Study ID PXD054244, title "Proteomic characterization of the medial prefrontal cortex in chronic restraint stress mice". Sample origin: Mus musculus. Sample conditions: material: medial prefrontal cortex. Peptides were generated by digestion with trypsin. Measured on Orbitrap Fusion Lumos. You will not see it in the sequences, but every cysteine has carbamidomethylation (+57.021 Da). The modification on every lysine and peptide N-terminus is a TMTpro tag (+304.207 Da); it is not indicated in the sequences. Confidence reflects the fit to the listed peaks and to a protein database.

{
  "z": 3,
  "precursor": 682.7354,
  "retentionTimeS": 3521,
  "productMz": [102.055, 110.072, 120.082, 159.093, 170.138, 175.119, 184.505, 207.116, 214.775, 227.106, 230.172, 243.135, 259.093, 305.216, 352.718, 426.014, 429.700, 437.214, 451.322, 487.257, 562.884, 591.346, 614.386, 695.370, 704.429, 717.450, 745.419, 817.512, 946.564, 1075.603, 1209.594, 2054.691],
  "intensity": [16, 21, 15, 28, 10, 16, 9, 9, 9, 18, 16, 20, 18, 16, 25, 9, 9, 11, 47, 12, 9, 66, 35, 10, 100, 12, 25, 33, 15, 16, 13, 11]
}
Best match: SQALIEELLMYK
Probability: 99%
Not ruled out: none close
Molecular formula: C81[13C]14H158N16[15N]4O26S
Error: +5.7 ppm
Cleavages seen: 8 of 11
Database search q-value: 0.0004
Protein's organism: Mus musculus
Observed mass: 2045.184 Da
Explained peaks: 451.322 = y1 +K, 614.386 = y2 +Y, 745.419 = y3 +M, 591.346 = b3 +SQA, 704.429 = b4 +L, 817.512 = b5 +I, 946.564 = b6 +E, 1075.603 = b7 +E, 243.135 = internal IE, 259.093 = internal EE, 102.055 = immonium E, 305.216 = intact tag